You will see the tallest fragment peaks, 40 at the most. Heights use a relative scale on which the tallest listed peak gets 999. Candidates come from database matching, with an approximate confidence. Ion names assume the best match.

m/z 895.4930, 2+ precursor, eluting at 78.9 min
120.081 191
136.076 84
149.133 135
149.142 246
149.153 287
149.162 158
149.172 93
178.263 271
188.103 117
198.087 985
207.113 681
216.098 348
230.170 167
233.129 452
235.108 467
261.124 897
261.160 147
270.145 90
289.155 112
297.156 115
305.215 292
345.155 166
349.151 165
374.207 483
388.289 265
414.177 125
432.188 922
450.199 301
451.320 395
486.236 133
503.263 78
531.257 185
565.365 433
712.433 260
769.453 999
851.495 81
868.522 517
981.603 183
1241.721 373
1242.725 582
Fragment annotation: 120.081 (F immonium) | 136.076 (Y immonium) | 188.103 (int(NT-CO)) | 198.087 (int(NT-H2O)) | 207.113 (a2+) | 216.098 (int(NT)) | 233.129 (int(PY-CO)) | 235.108 (b2+) | 261.124 (int(PY)) | 305.215 (cleaved tag) | 349.151 (b3+) | 374.207 (int(PYI)) | 432.188 (b4-H2O+) | 450.199 (b4+) | 451.320 (y1+) | 531.257 (b5-H2O+) | 565.365 (y2+) | 712.433 (y3+) | 769.453 (y4+) | 851.495 (y5-NH3+) | 868.522 (y5+) | 981.603 (y6+) | 1241.721 (y8+)
Candidates:
- SFNTVPYIVGFNK(+304.21): confident
Modifications: a TMTpro tag on K13 | Molecular formula: C79[13C]7H129N17[15N]2O22 | Theoretical neutral mass: 1788.9735 Da | Matched intensity: 76% | Bonds covered: 10 of 12 | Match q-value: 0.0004 | Protein match: Carboxylesterase 1C (Ces1c, P23953) | Taxon: Mus musculus | Order taken from the database: S1-F2, P6-Y7

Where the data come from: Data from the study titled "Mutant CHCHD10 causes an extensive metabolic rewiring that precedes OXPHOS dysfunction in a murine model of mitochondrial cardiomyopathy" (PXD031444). Organism(s): Mus musculus. Sample conditions: material: heart. Digestion was done with trypsin. Tandem mass spectra were obtained on Orbitrap Fusion Lumos by means of HCD fragmentation.